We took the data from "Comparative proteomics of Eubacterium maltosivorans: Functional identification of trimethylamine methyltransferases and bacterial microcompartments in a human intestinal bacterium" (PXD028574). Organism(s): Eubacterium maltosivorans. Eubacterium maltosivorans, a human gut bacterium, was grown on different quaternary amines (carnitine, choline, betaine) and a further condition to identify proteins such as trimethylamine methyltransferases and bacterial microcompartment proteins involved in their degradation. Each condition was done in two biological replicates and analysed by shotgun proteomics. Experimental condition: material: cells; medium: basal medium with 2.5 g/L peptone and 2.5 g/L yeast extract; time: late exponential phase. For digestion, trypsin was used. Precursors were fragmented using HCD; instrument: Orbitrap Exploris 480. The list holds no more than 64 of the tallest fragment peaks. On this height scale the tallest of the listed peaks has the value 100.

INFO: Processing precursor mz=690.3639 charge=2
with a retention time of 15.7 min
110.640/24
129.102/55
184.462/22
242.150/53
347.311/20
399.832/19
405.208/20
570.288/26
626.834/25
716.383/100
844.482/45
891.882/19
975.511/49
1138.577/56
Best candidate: GAIYMKPETLEK (90%)
Elemental formula: C62H102N14O19S
Precursor mass error: -2.5 ppm
Intensity explained: 71%
Cleavages seen: 4 of 11
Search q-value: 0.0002
From protein: Cyclic pyranopterin monophosphate synthase (moaC, A0A4P9C3R7)
Taxon: Eubacterium maltosivorans
Residues whose order the peaks leave open: G1-I3, P7-K12
Marked peaks: 716.383 y6 | 1138.577 y9 | 129.102 y1-H2O | 242.150 b3 | 975.511 y8 | 844.482 y7 | 405.208 b4